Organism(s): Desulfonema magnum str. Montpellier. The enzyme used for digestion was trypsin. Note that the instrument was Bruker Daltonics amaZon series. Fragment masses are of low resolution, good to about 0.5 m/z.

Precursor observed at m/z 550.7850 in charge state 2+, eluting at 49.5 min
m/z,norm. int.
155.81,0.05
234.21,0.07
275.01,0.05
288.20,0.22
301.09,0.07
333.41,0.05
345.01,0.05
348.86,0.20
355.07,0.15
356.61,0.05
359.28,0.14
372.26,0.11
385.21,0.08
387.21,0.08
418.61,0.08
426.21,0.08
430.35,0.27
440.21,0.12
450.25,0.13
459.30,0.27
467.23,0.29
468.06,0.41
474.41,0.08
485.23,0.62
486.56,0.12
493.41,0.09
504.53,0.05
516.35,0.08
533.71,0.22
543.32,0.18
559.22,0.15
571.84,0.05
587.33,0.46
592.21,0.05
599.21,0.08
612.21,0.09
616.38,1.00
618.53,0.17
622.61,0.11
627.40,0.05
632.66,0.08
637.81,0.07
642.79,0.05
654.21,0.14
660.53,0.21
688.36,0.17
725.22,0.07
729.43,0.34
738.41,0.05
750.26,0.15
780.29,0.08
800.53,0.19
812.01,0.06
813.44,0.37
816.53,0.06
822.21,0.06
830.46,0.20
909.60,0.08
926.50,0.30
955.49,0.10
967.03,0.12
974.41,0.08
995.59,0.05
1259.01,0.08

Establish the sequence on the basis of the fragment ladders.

A precursor at m/z 550.7850 with charge 2+ means a neutral mass of 1099.555 Da.

Take water plus a proton (19.018) as the start and read the y series from the C-terminus:
y2 288.20: +269.18 = perhaps L/I + R (order unknown)
y3 359.28: +71.08 = A
y4 430.35: +71.07 = A
y5 559.22: +128.87 = E
y6 616.38: +57.16 = G
y7 729.43: +113.05 = L/I
y8 800.53: +71.10 = A
The last y ion falls 300.03 short of MH+, which corresponds to perhaps H + Y, or N + W (order unknown)

Here is the b series, read from the N-terminus and starting from a proton (1.007):
b ion 301.09: +300.08 = perhaps H + Y, or N + W (order unknown)
b ion 372.26: +71.17 = A
b ion 485.23: +112.97 = L/I
b ion 813.44: +328.21 = residues not identified by this step
b ion 926.50: +113.06 = L/I
Remaining mass between the last b ion and MH+ - H2O: 156.05 = R

Sequence with mass gaps: [300.08 Da]ALGEAALR. Each L may be isoleucine.

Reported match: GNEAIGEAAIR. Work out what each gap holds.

300.08 Da is GNE, whose residues add up to 300.107.
The whole peptide comes to 1099.562 Da, against 1099.555 measured.

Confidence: firm
Identified fragments:
288.20  y2
301.09  b3
355.07  b4-NH3
359.28  y3
372.26  b4
430.35  y4
467.23  b5-H2O
485.23  b5
559.22  y5
616.38  y6
725.22  b8-NH3
729.43  y7
800.53  y8
813.44  b9
926.50  b10